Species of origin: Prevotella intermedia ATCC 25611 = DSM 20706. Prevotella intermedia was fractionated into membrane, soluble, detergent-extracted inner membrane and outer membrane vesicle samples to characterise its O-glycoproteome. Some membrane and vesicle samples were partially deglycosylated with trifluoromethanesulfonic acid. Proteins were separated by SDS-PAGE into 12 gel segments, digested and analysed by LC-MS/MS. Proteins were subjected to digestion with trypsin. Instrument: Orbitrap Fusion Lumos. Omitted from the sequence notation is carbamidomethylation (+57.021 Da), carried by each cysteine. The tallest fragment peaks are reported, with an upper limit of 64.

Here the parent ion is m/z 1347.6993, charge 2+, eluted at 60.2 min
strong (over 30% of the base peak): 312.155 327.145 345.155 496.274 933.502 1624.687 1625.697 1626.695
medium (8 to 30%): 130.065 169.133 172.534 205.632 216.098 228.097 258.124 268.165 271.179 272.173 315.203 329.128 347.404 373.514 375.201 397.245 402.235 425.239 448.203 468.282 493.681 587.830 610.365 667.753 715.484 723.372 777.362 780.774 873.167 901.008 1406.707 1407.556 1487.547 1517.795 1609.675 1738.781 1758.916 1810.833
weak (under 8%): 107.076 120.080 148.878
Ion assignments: 933.502 -> y9+ | 1758.916 -> y17+ | 315.203 -> y3+ | 1517.795 -> y14+ | 402.235 -> y4+ | 723.372 -> y7+ | 375.201 -> b3+ | 120.080 -> imm F
First choice: FVQGIYDLGLADDLQIPITGYSPAK
Confidence: 90%
Competing matches: -
Chemical formula: C125H192N28O38; Calculated mass: 2693.3952 Da; Precursor mass error: -4.2 ppm; Matched intensity: 21%; Order not fixed by the main ion series: F1-Q3, G4-L8, G9-A11, D12-I16, P17-I18, T19-Y21, P23-K25